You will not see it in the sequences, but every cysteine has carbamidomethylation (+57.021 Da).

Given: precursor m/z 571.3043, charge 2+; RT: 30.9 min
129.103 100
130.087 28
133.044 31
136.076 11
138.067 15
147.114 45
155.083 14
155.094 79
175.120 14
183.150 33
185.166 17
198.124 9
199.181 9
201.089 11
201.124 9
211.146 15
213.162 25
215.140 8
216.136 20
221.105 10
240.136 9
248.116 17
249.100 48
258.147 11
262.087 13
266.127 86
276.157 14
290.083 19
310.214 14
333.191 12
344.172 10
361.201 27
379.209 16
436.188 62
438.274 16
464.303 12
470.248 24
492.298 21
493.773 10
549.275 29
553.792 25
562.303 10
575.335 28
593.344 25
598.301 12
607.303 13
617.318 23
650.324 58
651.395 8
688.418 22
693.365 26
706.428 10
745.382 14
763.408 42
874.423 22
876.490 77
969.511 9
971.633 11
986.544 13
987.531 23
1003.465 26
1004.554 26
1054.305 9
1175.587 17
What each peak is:
  129.103 y1-H2O
  266.127 b2
  876.490 y7
  436.188 y3
  650.324 y5
  249.100 b2-NH3
  147.114 y1
  763.408 y6
  133.044 imm(C(cam))
  549.275 y4
  130.087 y1-NH3
  575.335 b5-H2O
  361.201 b3-H2O
  1004.554 y8
  593.344 b5
  987.531 y8-NH3
  688.418 b6-H2O
  492.298 b4
  290.083 internal CE
  248.116 b2-H2O
  379.209 b3
  276.157 y2
  986.544 y8-H2O
  262.087 internal CE-CO
  464.303 a4
  258.147 y2-H2O
  493.773 y8-H2O(2+)
  562.303 precursor-H2O(2+)
  706.428 b6
  215.140 internal LT
Likeliest peptide: HQLLTICEK
Probability correct: 99%
Molecular formula: C49H84N14O15S
Theoretical neutral mass: 1140.5961 Da
Error: -1.8 ppm
Matched intensity: 61%
Backbone bonds with an ion: 8 of 8
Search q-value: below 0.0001
Observed mass: 1140.594 Da
Order not shown by the fragments: none

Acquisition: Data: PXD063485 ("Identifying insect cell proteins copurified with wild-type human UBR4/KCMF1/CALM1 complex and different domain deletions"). This sample is of Trichoplusia ni origin. The sample: strain: High Five cells; material: purified recombinant human UBR4/KCMF1/CALM1 complex with copurified insect proteins; extract: HisTrap affinity and size-exclusion purification. Digest: trypsin. The instrument was Orbitrap Exploris 480, and the fragmentation method was HCD.